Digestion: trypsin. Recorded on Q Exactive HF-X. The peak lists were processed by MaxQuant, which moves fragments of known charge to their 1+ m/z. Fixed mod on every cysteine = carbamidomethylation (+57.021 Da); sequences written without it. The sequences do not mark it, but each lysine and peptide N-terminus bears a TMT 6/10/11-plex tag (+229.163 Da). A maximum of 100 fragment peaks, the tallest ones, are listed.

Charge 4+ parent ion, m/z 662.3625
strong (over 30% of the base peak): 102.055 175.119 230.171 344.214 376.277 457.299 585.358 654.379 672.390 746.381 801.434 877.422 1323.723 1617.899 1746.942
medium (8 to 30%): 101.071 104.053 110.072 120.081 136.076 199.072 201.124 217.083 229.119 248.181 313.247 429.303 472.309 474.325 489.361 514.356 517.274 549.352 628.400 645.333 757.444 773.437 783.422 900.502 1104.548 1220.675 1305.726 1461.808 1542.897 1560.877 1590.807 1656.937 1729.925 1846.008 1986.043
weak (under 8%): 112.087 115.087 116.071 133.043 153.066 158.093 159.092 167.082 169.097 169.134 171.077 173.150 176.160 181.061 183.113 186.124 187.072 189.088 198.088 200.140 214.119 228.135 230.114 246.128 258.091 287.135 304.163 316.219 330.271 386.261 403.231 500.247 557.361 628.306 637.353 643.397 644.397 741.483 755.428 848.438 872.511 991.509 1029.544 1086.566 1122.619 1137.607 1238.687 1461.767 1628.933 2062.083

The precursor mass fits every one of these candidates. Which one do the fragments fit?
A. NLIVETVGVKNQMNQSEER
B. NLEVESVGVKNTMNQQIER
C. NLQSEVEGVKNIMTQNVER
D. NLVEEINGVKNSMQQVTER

C; NLQSEVEGVKNIMTQNVER. Tally of matched b and y ions: 4 for A, 5 for B, 25 for C and 4 for D.

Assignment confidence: almost certain, 99%
Interpreted peaks: 101.07: imm(Q), 102.06: imm(E), 104.05: imm(M), 112.09: imm(R-17), 158.09: y(1)-17, 175.12: y(1), 186.12: int(NV-28), 187.07: int(EG), 189.09: int(SE-28), 199.07: int(SE-18), 200.14: int(NI-28), 201.12: int(EV-28), 214.12: int(NV), 217.08: int(SE), 228.14: int(NI), 229.12: int(EV), 230.11: int(TQ), 230.17: whole tag, 287.14: y(2)-17, 304.16: y(2), 316.22: a(1), 344.21: b(1), 403.23: y(3), 429.30: a(2), 457.30: b(2), 472.31: int(KN), 500.25: y(4)-17, 514.36: int(GVK), 517.27: y(4), 557.36: a(3), 585.36: b(3), 628.31: y(5)-17, 628.40: int(GVKN), 643.40: int(EGVK), 644.40: a(4), 645.33: y(5), 654.38: b(4)-18, 672.39: b(4), 746.38: y(6), 773.44: a(5), 783.42: b(5)-18, 801.43: b(5), 872.51: a(6), 877.42: y(7), 900.50: b(6), 1029.54: b(7), 1086.57: b(8), 1104.55: y(9), 1122.62: b(16)^2, 1323.72: precursor^2, 1461.81: y(10), 1542.90: b(10), 1560.88: y(11), 1617.90: y(12), 1628.93: a(11), 1656.94: b(11), 1729.93: y(13)-17, 1746.94: y(13), 1846.01: y(14), 2062.08: y(16)